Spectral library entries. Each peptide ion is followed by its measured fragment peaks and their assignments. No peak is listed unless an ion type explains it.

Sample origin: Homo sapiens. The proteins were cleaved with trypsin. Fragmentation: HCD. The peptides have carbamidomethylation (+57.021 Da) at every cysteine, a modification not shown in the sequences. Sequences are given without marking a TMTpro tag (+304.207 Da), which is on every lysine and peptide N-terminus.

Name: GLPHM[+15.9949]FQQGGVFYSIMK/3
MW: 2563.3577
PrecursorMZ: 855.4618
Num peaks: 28
110.071 251 immonium H
120.081 144 immonium F
136.075 105 immonium Y
235.119 79 int. PH
276.135 49 int. FQ
305.215 247 cleaved tag
355.220 365 b4^2
362.237 103 b1
428.738 420 b5^2
447.327 69 a2
451.321 999 y1
475.321 534 b2
502.271 121 b6^2
566.298 141 b7^2
572.373 48 b3
582.361 734 y2
630.328 73 b8^2
630.833 79 b8^2 isotope
681.437 105 a4
687.349 177 b10^2
695.445 139 y3
709.430 250 b4
736.881 127 b11^2
782.475 281 y4
792.466 55 b5-CH4SO
945.538 178 y5
1092.612 187 y6
1305.725 88 y9
Probability correct: 99%

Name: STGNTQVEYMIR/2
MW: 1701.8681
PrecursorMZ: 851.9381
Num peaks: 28
136.076 232 immonium Y
158.092 107 y1-NH3
175.119 999 y1
271.176 215 y2-NH3
288.203 118 y2
305.215 163 cleaved tag
392.248 340 b1
419.243 157 y3
493.295 150 b2
565.279 102 y4-NH3
582.306 951 y4
664.359 292 b4
711.347 188 y5
765.408 216 b5
810.416 164 y6
842.937 86 parent-H2O^2
843.432 185 parent-NH3^2
893.467 478 b6
938.471 151 y7
992.532 184 b7
1039.522 177 y8
1121.576 417 b8
1136.540 93 y9-NH3
1153.564 90 y9
1210.586 292 y10
1284.635 157 b9
1311.631 317 y11
1398.660 208 b10-NH3
Probability correct: 99%

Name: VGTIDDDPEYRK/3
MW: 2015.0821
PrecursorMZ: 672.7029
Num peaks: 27
227.102 46 int. PE
305.216 151 cleaved tag
376.289 94 a1
385.747 196 y3^2
404.284 194 b1
451.322 138 y1
461.306 47 b2
490.281 62 y5-NH3^2
498.794 999 y5^2
546.266 47 int. PEYR
556.307 79 y6^2
562.354 97 b3
590.396 36 y2-NH3
613.820 39 y7^2
675.440 38 b4
753.459 49 y3-NH3
770.485 45 y3
790.463 80 b5
806.909 41 y11^2
882.505 31 y4-NH3
905.490 110 b6
979.555 38 y5-NH3
996.579 212 y5
1020.517 362 b7
1111.610 35 y6
1341.659 32 y8
1612.811 54 y11
Probability correct: 99%

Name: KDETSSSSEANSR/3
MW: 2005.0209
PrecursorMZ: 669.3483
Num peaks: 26
158.092 171 y1-NH3
175.119 424 y1
245.124 133 y2-NH3
262.151 145 y2
305.215 128 cleaved tag
359.167 148 y3-NH3
369.262 100 b1^2
426.777 378 b2^2
447.230 623 y4
491.299 200 b3^2
541.820 103 b4^2
576.272 103 y5
585.338 121 b5^2
628.852 131 b6^2
663.301 97 y6
672.369 119 b7^2
706.877 177 b8-H2O^2
715.886 149 b8^2
750.338 217 y7
780.408 326 b9^2
815.923 127 b10^2
837.367 327 y8
1025.447 527 y10
1136.474 155 y11-H2O
1154.489 999 y11
1269.516 463 y12
Probability correct: 99%